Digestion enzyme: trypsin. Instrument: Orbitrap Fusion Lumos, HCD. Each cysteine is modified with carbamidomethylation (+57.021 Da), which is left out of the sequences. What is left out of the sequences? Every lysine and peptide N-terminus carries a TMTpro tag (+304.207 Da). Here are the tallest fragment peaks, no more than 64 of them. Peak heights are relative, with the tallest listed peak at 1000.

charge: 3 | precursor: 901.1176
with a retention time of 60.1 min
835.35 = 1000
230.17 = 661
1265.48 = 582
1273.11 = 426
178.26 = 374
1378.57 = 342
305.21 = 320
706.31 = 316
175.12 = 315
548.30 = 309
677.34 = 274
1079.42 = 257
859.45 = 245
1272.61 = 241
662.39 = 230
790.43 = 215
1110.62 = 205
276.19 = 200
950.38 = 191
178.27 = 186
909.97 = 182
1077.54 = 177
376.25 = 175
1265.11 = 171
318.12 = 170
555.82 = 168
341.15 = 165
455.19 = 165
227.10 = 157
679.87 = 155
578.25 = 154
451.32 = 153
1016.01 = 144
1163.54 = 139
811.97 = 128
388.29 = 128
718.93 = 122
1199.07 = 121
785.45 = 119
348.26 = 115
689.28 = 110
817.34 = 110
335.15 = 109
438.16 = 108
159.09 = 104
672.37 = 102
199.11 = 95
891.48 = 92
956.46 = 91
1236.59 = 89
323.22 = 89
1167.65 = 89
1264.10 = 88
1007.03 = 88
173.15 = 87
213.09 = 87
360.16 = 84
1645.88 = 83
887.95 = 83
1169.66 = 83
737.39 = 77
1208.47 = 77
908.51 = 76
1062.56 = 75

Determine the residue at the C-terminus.
That is arginine (R).

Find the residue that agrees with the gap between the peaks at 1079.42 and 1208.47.
The residue mass of glutamate (E) is 129.04, which matches the gap of 129.05.

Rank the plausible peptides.
AGDELTKLGEEDEQGWCR
P(correct): 99%
Could also be: none

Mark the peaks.
  159.09 imm(W)
  175.12 y1
  305.21 whole tag
  318.12 y2-NH3
  335.15 y2
  348.26 a1
  376.25 b1
  548.30 b3
  578.25 y4
  662.39 b7++
  677.34 b4
  689.28 y5-NH3
  706.31 y5
  718.93 b8++
  790.43 b5
  811.97 b10++
  817.34 y6-H2O
  835.35 y6
  891.48 b6
  950.38 y7
  956.46 y13++
  1062.56 b14++
  1077.54 y15++
  1079.42 y8
  1163.54 y17++
  1208.47 y9
  1265.48 y10
  1378.57 y11

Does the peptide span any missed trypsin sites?
Uncut after K7; total 1.

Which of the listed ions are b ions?
b1, b3, b4, b5, b6, b7, b8, b10 and b14.

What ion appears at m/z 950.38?
m/z: 950.38 | Ion: y7 | Description: the last 7 residues (DEQGWCR), charge 1+